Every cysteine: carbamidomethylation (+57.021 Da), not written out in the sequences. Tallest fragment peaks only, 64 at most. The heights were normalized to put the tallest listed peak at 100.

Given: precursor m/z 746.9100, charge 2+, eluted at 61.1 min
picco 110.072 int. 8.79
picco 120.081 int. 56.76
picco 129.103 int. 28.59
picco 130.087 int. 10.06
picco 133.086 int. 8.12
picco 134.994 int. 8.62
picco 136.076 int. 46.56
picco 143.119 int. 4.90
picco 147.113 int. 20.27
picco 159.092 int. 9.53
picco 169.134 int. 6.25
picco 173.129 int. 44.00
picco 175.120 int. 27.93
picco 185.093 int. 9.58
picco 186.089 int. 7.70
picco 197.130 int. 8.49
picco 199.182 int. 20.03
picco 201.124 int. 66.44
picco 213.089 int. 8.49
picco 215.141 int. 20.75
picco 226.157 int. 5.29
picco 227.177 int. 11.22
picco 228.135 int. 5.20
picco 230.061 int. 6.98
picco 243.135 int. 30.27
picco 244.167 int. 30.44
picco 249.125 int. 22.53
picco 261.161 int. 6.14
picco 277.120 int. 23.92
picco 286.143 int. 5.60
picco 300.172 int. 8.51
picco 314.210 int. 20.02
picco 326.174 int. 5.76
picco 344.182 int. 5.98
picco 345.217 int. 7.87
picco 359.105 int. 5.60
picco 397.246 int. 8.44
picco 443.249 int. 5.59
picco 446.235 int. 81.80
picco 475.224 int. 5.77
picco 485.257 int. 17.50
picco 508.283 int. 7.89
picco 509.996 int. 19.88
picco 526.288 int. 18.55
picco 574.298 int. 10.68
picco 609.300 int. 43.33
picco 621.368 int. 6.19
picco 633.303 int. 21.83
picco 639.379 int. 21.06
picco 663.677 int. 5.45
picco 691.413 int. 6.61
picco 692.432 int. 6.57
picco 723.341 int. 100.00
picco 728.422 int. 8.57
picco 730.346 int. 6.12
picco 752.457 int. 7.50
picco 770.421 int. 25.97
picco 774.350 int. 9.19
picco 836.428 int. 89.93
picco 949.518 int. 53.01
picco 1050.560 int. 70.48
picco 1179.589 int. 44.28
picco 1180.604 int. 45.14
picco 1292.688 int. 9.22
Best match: SLIETLLNYPSSR 99%
Molecular formula: C66H109N17O22 | Calculated mass: 1491.7933 Da | Share of listed intensity explained: 63%
Ion assignments: 136.076: imm Y, 173.129: a2, 175.120: y1, 185.093: int PS, 197.130: int TL-H2O, 199.182: int LI-CO, 201.124: b2, 215.141: int TL, 227.177: int LI, 228.135: int LN, 243.135: int IE, 314.210: b3, 326.174: int IET-H2O, 344.182: int IET, 443.249: b4, 446.235: y4, 526.288: b5-H2O, 609.300: y5, 639.379: b6-H2O, 723.341: y6, 752.457: b7-H2O, 836.428: y7, 949.518: y8, 1050.560: y9, 1179.589: y10, 1292.688: y11

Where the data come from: Species: Homo sapiens. Fragmentation by HCD.